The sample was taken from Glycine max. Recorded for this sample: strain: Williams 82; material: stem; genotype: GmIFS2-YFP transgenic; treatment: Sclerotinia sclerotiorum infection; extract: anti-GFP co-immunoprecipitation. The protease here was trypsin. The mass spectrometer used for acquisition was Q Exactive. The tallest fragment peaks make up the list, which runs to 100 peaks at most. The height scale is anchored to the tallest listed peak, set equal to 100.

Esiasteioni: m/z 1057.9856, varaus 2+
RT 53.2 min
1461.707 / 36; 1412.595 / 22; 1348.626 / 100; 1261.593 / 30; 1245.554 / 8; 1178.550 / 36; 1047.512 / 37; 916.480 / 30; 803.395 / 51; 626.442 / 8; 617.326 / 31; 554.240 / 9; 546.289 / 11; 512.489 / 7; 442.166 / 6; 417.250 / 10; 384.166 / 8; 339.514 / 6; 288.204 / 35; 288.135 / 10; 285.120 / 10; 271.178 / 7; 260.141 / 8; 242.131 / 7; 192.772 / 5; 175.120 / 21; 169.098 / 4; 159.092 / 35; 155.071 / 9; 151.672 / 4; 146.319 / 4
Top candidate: WTNSTISM[Oxidation]MMLGEAEEIR (0.98)
Chemical formula: C88H143N23O31S3; Calculated mass: 2113.9482 Da; Matched intensity: 86%; Neutral mass: 2113.957 Da; Order taken from the database: W1-T2, N3-I6, S7-M8, G12-E13
Ion assignments: W immonium (159.092) | y1+ (175.120) | a2+ (260.141) | y2-NH3+ (271.178) | b2+ (288.135) | y2+ (288.204) | b3-H2O+ (384.166) | y3+ (417.250) | y4+ (546.289) | y5+ (617.326) | y7+ (803.395) | y8+ (916.480) | y9+ (1047.512) | y10+ (1178.550) | y11-CH4SO+ (1261.593) | y12-CH4SO+ (1348.626) | y12+ (1412.595) | y13-CH4SO+ (1461.707)